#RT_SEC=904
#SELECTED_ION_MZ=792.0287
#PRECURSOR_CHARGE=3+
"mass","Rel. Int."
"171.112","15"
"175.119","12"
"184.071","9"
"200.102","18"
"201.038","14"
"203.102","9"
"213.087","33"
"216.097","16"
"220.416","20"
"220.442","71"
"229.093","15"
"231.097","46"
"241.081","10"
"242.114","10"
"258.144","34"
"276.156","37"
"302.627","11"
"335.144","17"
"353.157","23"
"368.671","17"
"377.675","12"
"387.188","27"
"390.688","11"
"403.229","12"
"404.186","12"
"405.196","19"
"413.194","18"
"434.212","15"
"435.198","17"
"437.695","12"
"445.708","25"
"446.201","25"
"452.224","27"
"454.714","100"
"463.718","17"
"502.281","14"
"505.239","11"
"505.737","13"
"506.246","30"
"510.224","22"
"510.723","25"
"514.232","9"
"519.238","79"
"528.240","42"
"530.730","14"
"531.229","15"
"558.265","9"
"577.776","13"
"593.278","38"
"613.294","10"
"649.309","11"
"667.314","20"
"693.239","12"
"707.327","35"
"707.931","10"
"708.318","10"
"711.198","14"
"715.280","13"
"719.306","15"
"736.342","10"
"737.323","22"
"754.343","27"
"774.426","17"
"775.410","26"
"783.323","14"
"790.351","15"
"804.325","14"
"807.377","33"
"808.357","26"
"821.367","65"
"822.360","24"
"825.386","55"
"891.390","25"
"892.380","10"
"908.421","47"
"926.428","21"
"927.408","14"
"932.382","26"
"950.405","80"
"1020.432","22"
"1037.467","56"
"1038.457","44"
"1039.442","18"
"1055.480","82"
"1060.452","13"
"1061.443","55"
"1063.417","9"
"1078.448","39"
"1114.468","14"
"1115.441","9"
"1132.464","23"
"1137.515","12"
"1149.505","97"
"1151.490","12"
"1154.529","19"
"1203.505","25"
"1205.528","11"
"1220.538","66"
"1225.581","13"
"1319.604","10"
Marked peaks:
b9-H2O++	454.714
y10	1149.505
b10	1055.480
y8	950.405
b10-H2O++	519.238
y11	1220.538
y7	821.367
b10-H2O	1037.467
y9-NH3	1061.443
b8	825.386
b9-H2O	908.421
internal-TE	231.097
b10-NH3	1038.457
b10++	528.240
y9	1078.448
y5	593.278
y2	276.156
y6	707.327
y2-H2O	258.144
b8-H2O	807.377
internal-TE-H2O	213.087
y4	506.246
b4	452.224
y3-H2O	387.188
b7	754.343
b8-NH3	808.357
y8-H2O	932.382
y11-NH3	1203.505
b17++	891.390
b3	353.157
y10-NH3	1132.464
b7-NH3	737.323
b9	926.428
b6	667.314
y3	405.196
b11	1154.529
b8++	413.194
internal-AQ	200.102
b4-NH3	435.198
b7-H2O++	368.671
b3-H2O	335.144
b9++	463.718
b2	216.097
internal-NN	229.093
internal-VA	171.112
y9-NH3++	531.229
b4-H2O	434.212
y9-H2O++	530.730
b21++	1114.468
y7-NH3	804.325
b12	1225.581
b11++	577.776
y9-H2O	1060.452
b8-H2O++	404.186
b11-NH3	1137.515
b7++	377.675
b6-H2O	649.309
y12	1319.604
b7-H2O	736.342
b12++	613.294
y3++	203.102
Candidate: QSHVTNSATEVAAQENNSTEEK (99%)
Modified residues: none
Chemical formula: C94H152N30O42
Precursor mass error: -1.6 ppm
Explained intensity: 75%
Bond coverage: 19 of 21
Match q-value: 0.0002
Organism: Plasmodium falciparum
Stretches of unproven order: Q1-S2, T5-N6

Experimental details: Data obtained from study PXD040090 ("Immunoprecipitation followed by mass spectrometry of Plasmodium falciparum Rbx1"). Derived from Plasmodium falciparum 3D7. Recorded for this sample: genotype: episomal PfRbx1-myc expression; treatment: Myc-Trap immunoprecipitation; extract: anti-Myc immunoprecipitate eluate. Digestion enzyme: trypsin. Instrument used: Q Exactive HF. Fragmentation used: HCD.